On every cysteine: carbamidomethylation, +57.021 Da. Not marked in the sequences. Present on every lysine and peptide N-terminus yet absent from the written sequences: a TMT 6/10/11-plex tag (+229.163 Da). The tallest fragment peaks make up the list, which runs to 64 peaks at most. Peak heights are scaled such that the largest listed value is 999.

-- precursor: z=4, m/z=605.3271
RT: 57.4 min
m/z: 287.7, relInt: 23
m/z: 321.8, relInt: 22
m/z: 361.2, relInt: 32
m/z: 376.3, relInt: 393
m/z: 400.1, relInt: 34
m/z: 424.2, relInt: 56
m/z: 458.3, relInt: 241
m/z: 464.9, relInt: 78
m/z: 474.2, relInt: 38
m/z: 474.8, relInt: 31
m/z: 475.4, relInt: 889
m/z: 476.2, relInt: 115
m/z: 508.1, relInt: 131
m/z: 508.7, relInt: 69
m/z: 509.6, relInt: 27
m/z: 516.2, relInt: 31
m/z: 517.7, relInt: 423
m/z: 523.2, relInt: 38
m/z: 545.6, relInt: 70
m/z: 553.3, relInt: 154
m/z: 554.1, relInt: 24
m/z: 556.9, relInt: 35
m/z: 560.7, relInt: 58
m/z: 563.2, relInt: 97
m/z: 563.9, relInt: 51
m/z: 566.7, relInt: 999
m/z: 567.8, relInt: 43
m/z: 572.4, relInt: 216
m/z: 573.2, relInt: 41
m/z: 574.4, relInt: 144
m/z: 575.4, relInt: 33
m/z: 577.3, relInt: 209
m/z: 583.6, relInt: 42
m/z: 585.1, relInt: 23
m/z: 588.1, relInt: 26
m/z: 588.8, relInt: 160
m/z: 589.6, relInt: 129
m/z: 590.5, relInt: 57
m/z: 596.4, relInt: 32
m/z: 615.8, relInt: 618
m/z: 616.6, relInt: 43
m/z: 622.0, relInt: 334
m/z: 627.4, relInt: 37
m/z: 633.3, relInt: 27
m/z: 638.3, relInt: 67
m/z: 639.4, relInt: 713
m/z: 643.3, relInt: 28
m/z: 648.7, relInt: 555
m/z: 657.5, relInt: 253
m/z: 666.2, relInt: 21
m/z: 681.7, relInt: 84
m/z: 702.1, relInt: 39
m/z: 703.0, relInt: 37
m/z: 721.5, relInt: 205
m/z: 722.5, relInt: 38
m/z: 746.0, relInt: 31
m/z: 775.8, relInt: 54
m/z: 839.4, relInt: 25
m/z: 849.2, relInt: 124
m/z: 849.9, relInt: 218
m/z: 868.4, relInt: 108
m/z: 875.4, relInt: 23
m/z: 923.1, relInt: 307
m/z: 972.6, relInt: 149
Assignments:
376.3: y1
475.4: y2
574.4: y3
287.7: y3++
721.5: y4
868.4: y5
553.3: y8++
588.8: y9++
638.3: y10++
746.0: y12++
424.2: b2
572.4: b8++
622.0: b9++
657.5: b10++
775.8: b13++
849.9: b14++
923.1: b15++
972.6: b16++
458.3: y2-NH3
575.4: y3 isotope
722.5: y4 isotope
Proposed peptide: GHVFEESQVAGT[Dehydrated]PM[Oxidation]FVVK
ID confidence: more likely than not
Could also be: nothing close
Observed mass: 2417.279 Da

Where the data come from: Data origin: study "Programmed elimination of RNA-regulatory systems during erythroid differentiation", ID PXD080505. The study's record names Homo sapiens and Mus musculus. Sorted reticulocytes lysed in urea, reduced/alkylated, chloroform-methanol precipitated, Trypsin/LysC digested, TMT labeled, pooled, basic pH reversed-phase fractionated (12 fractions), nanoLC on Accucore C18, Orbitrap Lumos/Ascend with FAIMS in SPS-MS3 mode. Experimental condition: material: sorted blood reticulocytes; method: TMT multiplexed, SPS-MS3 with FAIMS; fraction: BPRP fraction 10. The proteins underwent trypsin digestion. The experiment used CID for fragmentation. Fragment masses are of low resolution, good to about 0.5 m/z.